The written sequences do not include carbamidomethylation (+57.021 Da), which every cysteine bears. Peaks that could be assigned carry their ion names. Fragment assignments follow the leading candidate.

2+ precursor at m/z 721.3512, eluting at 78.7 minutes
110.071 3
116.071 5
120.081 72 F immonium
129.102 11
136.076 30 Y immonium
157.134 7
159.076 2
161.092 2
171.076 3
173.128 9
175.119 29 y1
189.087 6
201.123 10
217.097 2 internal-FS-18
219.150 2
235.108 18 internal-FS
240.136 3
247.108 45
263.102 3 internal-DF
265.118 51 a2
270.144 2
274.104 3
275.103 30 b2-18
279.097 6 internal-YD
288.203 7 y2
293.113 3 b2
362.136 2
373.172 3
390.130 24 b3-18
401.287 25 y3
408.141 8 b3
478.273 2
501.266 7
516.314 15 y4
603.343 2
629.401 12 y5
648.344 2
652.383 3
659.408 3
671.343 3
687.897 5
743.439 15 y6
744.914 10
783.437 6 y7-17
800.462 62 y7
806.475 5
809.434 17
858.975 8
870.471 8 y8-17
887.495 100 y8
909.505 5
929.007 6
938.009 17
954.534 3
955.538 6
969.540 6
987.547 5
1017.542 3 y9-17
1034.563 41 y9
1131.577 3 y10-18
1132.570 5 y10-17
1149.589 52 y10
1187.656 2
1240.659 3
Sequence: EYDFSGNLDLIR
Certainty: 99%
Modified residues: none
Molecular formula: C64H96N16O22
Monoisotopic mass: 1440.6885 Da
Precursor error: -0.5 ppm
Share of listed intensity explained: 72%
Bond coverage: 10 of 11
Source protein: Beta-galactosidase (LOC101260450, A0A3Q7I5X6)
Protein positions: 83-94
Observed mass: 1440.688 Da

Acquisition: The sample material stems from Solanum lycopersicum. Stamens ground, lysed in SDT buffer, FASP tryptic digestion, nano-UPLC coupled to Q Exactive Plus orbitrap mass spectrometer. Conditions of this sample: strain: Micro-Tom; material: stamens from 10 mm floral buds. Enzymatic digestion was performed using trypsin.